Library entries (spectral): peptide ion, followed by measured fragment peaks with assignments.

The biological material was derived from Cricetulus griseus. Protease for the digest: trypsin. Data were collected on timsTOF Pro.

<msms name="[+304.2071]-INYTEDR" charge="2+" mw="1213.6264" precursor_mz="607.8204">
<mass_to_charge>136.08 149.09 151.10 158.09 161.14 175.12 229.17 231.12 237.12 239.14 250.12 251.25 255.25 259.26 261.27 265.14 265.28 273.12 279.14 285.23 287.15 290.14 291.16 295.17 299.19 390.30 391.18 402.16 403.17 405.15 418.30 419.19 423.21 425.18 503.21 509.20 520.24 532.34 609.42 667.41 683.30 695.40 780.32 797.34 925.49 967.45 985.47 996.46 1013.47 1025.48 1036.48 1037.47 1039.48 1040.49 1042.49 1053.50 1056.50 1057.51 1059.52 1081.49 1084.51 1087.51 1089.51 1214.63</mass_to_charge>
<abundance>62 12 7 31 13 36 17 18 13 20 4 70 88 92 86 11 100 4 8 11 17 7 9 13 16 4 5 3 3 5 5 3 3 3 3 5 5 15 3 3 7 8 8 14 3 4 7 3 3 3 4 10 2 8 14 41 16 33 50 2 4 5 3 36</abundance>
<ann>"Imm-Y" "" "" "y1-NH3" "" "y1" "" "" "" "" "" "" "" "" "" "" "" "y2-NH3" "" "" "" "y2" "" "" "" "a1" "" "y3-NH3" "" "" "b1" "y3" "" "" "y4-NH3" "" "y4" "b2" "" "a3" "y5" "b3" "y6-NH3" "y6" "b5" "" "" "" "" "" "" "" "" "" "" "" "" "" "" "" "" "" "" "precursor"</ann>
</msms>
Est. probability: 0.99

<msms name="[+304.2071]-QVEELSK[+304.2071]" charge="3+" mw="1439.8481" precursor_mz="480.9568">
<mass_to_charge>110.07 112.08 116.08 119.07 136.08 158.10 161.11 167.09 175.13 179.17 190.06 203.10 207.12 209.05 221.09 229.15 239.14 241.08 247.13 253.24 255.25 259.26 261.27 265.28 275.12 287.13 288.20 297.14 305.22 323.19 326.17 339.16 353.25 371.17 375.24 376.26 405.28 407.29 433.27 451.33 459.34 470.23 473.32 475.32 487.31 490.30 503.35 504.35 506.35 507.30 531.31 532.34 537.35 538.35 588.41 633.40 643.46 651.44 661.38 721.32 735.40 761.45 763.44 790.43</mass_to_charge>
<abundance>26 4 3 6 10 6 2 3 9 2 2 5 4 1 2 5 7 3 3 70 99 100 100 92 4 3 3 4 5 3 1 2 3 4 2 4 13 2 41 7 3 1 2 1 2 2 2 5 1 2 2 13 3 11 1 2 2 2 14 3 1 2 3 4</abundance>
<ann>"" "" "" "" "" "" "" "" "" "" "" "" "" "" "" "" "" "" "" "" "" "" "" "" "" "" "" "" "intact tag" "" "" "" "" "" "" "" "a1" "" "b1" "" "" "" "" "" "" "" "" "a2" "" "" "" "b2" "" "y2" "" "a3" "" "y3" "b3" "" "" "" "" "b4"</ann>
</msms>
Est. probability: 0.98